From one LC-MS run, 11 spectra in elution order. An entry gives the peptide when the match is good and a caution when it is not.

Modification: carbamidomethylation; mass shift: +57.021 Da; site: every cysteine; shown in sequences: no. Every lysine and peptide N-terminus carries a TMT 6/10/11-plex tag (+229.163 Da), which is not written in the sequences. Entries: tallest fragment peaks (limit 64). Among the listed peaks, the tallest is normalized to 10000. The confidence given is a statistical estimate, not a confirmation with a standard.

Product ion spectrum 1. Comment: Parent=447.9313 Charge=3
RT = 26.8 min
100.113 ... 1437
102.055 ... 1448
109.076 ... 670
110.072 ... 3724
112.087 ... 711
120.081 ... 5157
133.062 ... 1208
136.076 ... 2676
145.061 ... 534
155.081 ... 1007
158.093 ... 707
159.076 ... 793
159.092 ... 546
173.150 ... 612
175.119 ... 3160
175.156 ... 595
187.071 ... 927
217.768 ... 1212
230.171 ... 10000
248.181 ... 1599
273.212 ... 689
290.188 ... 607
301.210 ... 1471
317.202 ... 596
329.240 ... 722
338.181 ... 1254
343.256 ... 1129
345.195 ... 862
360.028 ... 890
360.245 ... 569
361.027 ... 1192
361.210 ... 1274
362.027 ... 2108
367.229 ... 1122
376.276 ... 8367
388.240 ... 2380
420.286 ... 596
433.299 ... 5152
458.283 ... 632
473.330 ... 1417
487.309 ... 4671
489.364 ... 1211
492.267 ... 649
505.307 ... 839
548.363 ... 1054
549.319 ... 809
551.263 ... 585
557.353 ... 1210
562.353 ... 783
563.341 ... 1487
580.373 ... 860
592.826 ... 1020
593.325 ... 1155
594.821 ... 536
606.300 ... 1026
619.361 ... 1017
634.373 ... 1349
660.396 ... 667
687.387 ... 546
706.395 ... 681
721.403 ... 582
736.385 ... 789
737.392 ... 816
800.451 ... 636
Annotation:
| m/z | ion |
|---|---|
| 376.276 | y1 |
| 433.299 | y2 |
| 619.361 | y4 |
| 706.395 | y5 |
| 317.202 | b1 |
| 388.240 | b2 |
| 487.309 | b3 |
| 634.373 | b4 |
| 721.403 | b5 |
| 360.245 | a2 |
| 102.055 | E immonium |
| 120.081 | F immonium |
| 230.171 | tag ion |
Putative IDs:
  SAVFSGEGK as its M+2 isotope [90%]
Explained intensity: 43%
Source protein: Pleckstrin homology domain containing A6 (Plekha6, A0A8I6AI30)

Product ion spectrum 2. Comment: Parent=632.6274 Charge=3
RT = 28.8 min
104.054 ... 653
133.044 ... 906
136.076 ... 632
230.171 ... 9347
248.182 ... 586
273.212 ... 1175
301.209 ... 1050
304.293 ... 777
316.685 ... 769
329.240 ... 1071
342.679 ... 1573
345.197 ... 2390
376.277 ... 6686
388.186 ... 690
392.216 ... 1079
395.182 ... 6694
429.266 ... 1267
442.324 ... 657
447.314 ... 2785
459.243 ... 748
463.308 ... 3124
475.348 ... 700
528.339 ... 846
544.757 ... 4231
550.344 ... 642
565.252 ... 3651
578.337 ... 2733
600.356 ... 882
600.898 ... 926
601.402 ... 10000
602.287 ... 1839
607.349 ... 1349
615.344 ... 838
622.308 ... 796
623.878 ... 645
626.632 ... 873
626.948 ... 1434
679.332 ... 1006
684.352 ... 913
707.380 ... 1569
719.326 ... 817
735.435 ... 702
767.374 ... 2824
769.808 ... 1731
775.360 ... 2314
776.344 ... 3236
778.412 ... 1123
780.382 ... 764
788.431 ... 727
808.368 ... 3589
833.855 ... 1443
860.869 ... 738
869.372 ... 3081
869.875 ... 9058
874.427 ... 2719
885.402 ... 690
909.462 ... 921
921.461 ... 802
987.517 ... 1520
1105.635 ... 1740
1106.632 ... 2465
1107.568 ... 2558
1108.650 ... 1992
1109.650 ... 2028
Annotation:
| m/z | ion |
|---|---|
| 376.277 | y1 |
| 447.314 | y2 |
| 607.349 | y3 |
| 767.374 | y4 |
| 544.757 | y7(2+) |
| 719.326 | y10(2+) |
| 776.344 | y11(2+) |
| 345.197 | b1 |
| 459.243 | b2 |
| 622.308 | b3 |
| 679.332 | b4 |
| 808.368 | b5 |
| 921.461 | b6 |
| 626.632 | precursor-18(3+) |
| 626.948 | precursor-17(3+) |
| 133.044 | C(cam) immonium |
| 136.076 | Y immonium |
| 230.171 | tag ion |
Putative IDs:
  DNYGELADCCAK with a sodium ion in place of a proton (+21.982 Da); the site is not settled [90%]
Source protein: Albumin (Alb, P02770)

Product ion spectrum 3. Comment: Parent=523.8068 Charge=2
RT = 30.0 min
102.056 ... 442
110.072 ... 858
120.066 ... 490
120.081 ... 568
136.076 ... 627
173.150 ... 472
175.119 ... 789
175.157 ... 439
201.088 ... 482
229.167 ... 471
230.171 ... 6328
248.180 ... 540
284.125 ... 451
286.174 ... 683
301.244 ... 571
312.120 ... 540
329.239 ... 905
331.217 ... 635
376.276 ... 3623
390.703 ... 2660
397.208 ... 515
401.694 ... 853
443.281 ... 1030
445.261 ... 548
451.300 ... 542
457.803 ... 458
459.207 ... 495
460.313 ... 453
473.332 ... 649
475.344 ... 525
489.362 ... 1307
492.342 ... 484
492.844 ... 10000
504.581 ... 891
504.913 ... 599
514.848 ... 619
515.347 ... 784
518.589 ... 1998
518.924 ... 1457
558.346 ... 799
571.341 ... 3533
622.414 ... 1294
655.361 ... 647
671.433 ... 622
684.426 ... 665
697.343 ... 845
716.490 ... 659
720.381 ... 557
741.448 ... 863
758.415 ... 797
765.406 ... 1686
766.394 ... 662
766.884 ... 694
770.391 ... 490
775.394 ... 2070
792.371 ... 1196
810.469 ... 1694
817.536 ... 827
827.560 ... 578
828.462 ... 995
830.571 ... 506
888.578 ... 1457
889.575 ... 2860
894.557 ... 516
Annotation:
| m/z | ion |
|---|---|
| 120.066 | y1 |
| 329.239 | b1 |
| 443.281 | b2 |
| 571.341 | b3 |
| 684.426 | b4 |
| 741.448 | b5 |
| 102.056 | y1-18 |
| 810.469 | b6-18 |
| 301.244 | a1 |
| 230.171 | tag ion |
Putative IDs:
  VNQIGSVT [99%]
Explained intensity: 22%

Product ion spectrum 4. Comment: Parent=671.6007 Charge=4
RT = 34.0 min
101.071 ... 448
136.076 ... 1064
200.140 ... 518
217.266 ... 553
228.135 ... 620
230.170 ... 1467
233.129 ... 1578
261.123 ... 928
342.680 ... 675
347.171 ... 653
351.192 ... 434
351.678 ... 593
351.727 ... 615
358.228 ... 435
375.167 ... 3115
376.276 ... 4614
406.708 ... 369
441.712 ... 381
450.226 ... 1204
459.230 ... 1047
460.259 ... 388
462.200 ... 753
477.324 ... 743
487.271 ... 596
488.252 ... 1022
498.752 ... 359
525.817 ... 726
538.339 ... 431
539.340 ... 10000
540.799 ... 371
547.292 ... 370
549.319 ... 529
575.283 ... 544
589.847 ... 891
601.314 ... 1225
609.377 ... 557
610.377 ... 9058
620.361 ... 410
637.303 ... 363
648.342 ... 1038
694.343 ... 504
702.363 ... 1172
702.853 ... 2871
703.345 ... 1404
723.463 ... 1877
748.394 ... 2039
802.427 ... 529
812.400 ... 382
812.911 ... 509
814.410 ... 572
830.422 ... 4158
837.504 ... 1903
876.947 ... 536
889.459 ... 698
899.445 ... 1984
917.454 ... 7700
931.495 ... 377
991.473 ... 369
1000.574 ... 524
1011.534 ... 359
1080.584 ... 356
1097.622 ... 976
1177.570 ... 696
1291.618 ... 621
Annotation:
| m/z | ion |
|---|---|
| 376.276 | y1 |
| 477.324 | y2 |
| 748.394 | y11(2+) |
| 812.911 | y12(2+) |
| 876.947 | y13(2+) |
| 460.259 | b2 |
| 547.292 | b3 |
| 648.342 | b4 |
| 931.495 | b7 |
| 814.410 | b6-18 |
| 101.071 | Q immonium |
| 230.170 | tag ion |
Putative IDs:
  ETSTPSVQEPTLTETEPQTK, carrying a sodium ion in place of a proton (+21.982 Da) at an undetermined site [40%]

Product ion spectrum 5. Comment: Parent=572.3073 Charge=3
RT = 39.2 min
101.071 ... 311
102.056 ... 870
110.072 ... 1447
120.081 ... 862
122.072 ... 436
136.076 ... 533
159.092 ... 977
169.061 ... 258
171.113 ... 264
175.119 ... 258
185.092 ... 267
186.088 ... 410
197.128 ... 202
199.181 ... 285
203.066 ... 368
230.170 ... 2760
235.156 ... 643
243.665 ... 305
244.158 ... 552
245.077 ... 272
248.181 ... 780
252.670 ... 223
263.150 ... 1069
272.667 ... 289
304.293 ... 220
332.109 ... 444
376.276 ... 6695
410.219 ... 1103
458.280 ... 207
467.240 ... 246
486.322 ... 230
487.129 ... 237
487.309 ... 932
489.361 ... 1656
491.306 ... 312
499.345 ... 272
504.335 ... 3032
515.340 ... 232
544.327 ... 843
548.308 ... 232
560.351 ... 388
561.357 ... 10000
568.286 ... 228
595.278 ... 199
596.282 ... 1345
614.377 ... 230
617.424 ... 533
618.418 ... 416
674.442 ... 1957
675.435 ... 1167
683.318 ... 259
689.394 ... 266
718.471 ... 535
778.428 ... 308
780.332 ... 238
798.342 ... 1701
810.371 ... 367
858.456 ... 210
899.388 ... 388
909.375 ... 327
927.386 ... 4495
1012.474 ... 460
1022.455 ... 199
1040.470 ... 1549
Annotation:
| m/z | ion |
|---|---|
| 376.276 | y1 |
| 504.335 | y2 |
| 252.670 | y2(2+) |
| 617.424 | y3 |
| 718.471 | y4 |
| 595.278 | b3 |
| 810.371 | b5 |
| 486.322 | y2-18 |
| 487.309 | y2-17 |
| 244.158 | y2-17(2+) |
| 101.071 | Q immonium |
| 159.092 | W immonium |
| 230.170 | tag ion |
| 596.282 | b3+i |
Putative IDs:
  SMM[Oxidation]NTWTLQK as its M+1 isotope [50%]
  SM[Oxidation]MNTWTLQK as its M+1 isotope [45%]
Source protein: Endoplasmic reticulum aminopeptidase 1 (Erap1, Q9JJ22)

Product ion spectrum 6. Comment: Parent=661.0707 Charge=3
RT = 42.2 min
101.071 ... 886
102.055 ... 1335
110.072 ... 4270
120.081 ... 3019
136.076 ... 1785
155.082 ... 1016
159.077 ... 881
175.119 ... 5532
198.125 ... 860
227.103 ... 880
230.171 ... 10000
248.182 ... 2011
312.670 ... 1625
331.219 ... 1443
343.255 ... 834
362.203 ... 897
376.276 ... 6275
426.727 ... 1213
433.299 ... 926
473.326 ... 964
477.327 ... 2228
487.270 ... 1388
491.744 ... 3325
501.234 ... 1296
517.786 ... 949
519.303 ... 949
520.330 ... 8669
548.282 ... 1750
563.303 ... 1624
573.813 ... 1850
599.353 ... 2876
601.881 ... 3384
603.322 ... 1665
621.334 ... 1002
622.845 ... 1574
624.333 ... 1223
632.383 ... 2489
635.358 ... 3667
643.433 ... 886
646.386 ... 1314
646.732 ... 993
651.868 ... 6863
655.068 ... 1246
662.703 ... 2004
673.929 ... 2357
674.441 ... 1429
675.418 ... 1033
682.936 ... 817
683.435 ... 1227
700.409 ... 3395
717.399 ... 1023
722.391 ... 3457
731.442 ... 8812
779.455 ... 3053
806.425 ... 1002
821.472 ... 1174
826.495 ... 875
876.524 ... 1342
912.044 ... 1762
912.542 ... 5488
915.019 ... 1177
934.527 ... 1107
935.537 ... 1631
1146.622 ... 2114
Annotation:
| m/z | ion |
|---|---|
| 376.276 | y1 |
| 520.330 | y3 |
| 635.358 | y4 |
| 601.881 | y7(2+) |
| 675.418 | y8(2+) |
| 331.219 | b1 |
| 519.303 | b3 |
| 632.383 | b4 |
| 779.455 | b5 |
| 673.929 | b8(2+) |
| 731.442 | b9(2+) |
| 655.068 | precursor-18(3+) |
| 683.435 | int PIKN[Deamidated] |
| 120.081 | F immonium |
| 230.171 | tag ion |
Putative IDs:
  TTSLFPIKN[Deamidated]GSK [99%]
Explained intensity: 39%
Source protein: Sorting nexin-1 (Snx1, Q99N27)

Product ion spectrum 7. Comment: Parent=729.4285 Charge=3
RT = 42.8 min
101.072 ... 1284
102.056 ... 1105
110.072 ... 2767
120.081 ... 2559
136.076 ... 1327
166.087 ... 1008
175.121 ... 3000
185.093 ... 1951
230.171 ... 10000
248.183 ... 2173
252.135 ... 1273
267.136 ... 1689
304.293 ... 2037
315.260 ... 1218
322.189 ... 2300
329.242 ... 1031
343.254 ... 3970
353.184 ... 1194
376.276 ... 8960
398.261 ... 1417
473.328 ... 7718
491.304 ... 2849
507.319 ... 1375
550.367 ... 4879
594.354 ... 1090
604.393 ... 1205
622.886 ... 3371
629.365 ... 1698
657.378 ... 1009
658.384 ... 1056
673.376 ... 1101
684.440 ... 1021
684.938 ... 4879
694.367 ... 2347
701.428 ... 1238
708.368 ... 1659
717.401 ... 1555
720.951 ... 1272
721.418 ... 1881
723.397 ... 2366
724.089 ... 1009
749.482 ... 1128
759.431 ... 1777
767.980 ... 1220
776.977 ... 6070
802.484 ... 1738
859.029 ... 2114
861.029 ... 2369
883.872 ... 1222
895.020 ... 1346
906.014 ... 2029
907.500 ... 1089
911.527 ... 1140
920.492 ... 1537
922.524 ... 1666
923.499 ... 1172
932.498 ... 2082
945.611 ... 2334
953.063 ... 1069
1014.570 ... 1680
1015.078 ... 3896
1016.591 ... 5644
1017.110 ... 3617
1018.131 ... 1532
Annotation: none
Putative IDs: no reliable match

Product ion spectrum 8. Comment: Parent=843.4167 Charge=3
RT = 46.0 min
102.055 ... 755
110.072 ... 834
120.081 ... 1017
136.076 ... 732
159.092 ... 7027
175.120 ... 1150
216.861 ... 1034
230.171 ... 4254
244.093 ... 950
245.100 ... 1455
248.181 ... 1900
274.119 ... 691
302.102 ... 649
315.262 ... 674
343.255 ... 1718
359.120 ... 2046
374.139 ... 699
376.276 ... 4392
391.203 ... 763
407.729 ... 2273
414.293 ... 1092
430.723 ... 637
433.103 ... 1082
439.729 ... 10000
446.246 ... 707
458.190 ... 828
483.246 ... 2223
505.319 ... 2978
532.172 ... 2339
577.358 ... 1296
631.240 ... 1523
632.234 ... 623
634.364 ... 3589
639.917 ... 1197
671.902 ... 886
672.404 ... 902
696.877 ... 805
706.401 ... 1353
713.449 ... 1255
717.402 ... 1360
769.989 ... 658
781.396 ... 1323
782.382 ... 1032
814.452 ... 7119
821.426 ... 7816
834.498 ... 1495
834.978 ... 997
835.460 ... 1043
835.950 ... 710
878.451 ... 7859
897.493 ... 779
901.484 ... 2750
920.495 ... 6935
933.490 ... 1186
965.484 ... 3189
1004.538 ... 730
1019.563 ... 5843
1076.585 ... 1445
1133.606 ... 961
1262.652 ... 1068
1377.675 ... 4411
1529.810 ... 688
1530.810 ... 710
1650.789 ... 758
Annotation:
| m/z | ion |
|---|---|
| 376.276 | y1 |
| 505.319 | y2 |
| 634.364 | y3 |
| 781.396 | y4 |
| 391.203 | y4(2+) |
| 878.451 | y5 |
| 439.729 | y5(2+) |
| 965.484 | y6 |
| 483.246 | y6(2+) |
| 343.255 | b1 |
| 414.293 | b2 |
| 577.358 | b3 |
| 706.401 | b4 |
| 821.426 | b5 |
| 920.495 | b6 |
| 1019.563 | b7 |
| 1076.585 | b8 |
| 1133.606 | b9 |
| 1262.652 | b10 |
| 1377.675 | b11 |
| 1650.789 | b13 |
| 717.402 | y4-64 |
| 814.452 | y5-64 |
| 407.729 | y5-64(2+) |
| 430.723 | y5-18(2+) |
| 901.484 | y6-64 |
| 315.262 | a1 |
| 244.093 | int GGE |
| 274.119 | int WS |
| 359.120 | int GGED |
| 374.139 | int PM[Oxidation]E |
| 102.055 | E immonium |
| 136.076 | Y immonium |
| 159.092 | W immonium |
| 230.171 | tag ion |
Putative IDs:
  IAYEDVVGGEDWSPM[Oxidation]EEK [99%]
Explained intensity: 77%

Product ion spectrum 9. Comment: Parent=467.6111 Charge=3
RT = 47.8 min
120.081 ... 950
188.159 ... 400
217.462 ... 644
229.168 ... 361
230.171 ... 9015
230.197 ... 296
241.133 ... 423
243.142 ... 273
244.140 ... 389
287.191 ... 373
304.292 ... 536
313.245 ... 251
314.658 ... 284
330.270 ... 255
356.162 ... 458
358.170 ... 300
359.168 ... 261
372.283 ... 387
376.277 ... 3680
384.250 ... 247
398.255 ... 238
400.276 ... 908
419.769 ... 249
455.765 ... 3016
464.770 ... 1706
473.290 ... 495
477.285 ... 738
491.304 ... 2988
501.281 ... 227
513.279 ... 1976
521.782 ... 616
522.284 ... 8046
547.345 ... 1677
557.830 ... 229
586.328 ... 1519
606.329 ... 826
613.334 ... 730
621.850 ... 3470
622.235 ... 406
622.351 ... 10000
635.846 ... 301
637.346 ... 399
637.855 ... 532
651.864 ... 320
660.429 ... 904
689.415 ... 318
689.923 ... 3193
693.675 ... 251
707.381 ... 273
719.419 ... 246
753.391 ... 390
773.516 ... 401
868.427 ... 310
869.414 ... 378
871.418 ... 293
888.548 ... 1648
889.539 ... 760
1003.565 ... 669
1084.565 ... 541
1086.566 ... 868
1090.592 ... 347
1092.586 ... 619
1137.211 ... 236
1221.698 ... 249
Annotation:
| m/z | ion |
|---|---|
| 376.277 | y1 |
| 491.304 | y2 |
| 314.658 | y3(2+) |
| 501.281 | y6(2+) |
| 287.191 | b1 |
| 400.276 | b2 |
| 547.345 | b3 |
| 660.429 | b4 |
| 773.516 | b5 |
| 473.290 | y2-18 |
| 372.283 | a2 |
| 120.081 | F immonium |
| 230.171 | tag ion |
Putative IDs:
  GLFIIDDK plus a sodium ion in place of a proton (+21.982 Da), site not determined [60%]
  GLFLIDDK and a sodium ion in place of a proton (+21.982 Da), position not fixed by the fragments [30%]

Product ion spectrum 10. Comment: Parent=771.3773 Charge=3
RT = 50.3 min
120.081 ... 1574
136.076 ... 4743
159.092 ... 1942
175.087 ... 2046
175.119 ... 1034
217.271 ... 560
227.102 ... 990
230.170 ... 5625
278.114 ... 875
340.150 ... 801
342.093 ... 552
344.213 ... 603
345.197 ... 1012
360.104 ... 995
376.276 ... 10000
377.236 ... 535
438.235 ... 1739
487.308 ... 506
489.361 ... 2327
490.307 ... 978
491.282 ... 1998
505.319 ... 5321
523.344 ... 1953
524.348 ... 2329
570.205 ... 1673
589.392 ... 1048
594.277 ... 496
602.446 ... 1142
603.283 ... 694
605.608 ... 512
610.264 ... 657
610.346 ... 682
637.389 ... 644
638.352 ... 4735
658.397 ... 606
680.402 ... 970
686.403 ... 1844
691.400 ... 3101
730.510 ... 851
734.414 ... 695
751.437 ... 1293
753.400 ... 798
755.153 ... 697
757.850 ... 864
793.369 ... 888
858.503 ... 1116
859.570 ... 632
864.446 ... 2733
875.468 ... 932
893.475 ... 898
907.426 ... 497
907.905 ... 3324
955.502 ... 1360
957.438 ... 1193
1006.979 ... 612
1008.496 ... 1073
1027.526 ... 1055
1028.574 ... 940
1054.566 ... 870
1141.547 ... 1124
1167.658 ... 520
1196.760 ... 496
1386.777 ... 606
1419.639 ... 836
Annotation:
| m/z | ion |
|---|---|
| 376.276 | y1 |
| 505.319 | y2 |
| 691.400 | y3 |
| 893.475 | y4 |
| 1008.496 | y5 |
| 344.213 | b1 |
| 491.282 | b2 |
| 638.352 | b3 |
| 864.446 | b5 |
| 1027.526 | b6 |
| 1141.547 | b7 |
| 1419.639 | b9 |
| 487.308 | y2-18 |
| 875.468 | y4-18 |
| 438.235 | y4-18(2+) |
| 610.346 | a3 |
| 227.102 | int PE |
| 278.114 | int YN |
| 120.081 | F immonium |
| 136.076 | Y immonium |
| 159.092 | W immonium |
| 230.170 | tag ion |
Putative IDs:
  NFFPEYNYDW[Oxidation]WEK [75%]

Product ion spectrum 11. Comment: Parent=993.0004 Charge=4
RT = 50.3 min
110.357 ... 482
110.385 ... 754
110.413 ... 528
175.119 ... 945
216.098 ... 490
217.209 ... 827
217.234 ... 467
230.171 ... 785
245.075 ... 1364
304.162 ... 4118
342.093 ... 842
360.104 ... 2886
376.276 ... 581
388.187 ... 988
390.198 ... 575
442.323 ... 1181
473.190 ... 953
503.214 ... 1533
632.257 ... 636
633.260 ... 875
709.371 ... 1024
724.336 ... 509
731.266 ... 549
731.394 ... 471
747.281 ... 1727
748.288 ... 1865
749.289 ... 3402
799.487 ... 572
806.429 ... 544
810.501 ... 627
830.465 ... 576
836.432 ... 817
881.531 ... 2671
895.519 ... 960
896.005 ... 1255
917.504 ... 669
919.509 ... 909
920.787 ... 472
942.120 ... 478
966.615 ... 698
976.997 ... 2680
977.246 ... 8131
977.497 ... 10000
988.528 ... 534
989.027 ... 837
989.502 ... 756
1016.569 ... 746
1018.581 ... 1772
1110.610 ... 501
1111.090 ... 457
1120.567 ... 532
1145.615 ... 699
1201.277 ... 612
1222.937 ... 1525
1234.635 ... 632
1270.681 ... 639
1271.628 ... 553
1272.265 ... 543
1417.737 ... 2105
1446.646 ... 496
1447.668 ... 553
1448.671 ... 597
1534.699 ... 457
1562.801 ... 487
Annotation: none
Putative IDs: not identified

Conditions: The sample comes from Rattus norvegicus. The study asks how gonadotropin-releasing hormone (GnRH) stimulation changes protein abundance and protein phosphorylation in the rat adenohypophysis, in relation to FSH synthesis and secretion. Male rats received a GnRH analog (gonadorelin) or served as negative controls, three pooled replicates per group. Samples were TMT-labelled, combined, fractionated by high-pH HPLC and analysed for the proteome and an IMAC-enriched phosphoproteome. Recorded for this sample: material: adenohypophysis; multiplexed conditions: negative control and GnRH (gonadorelin) treated. Proteolysis was carried out with trypsin. Note that the data were acquired on Q Exactive HF with HCD fragmentation.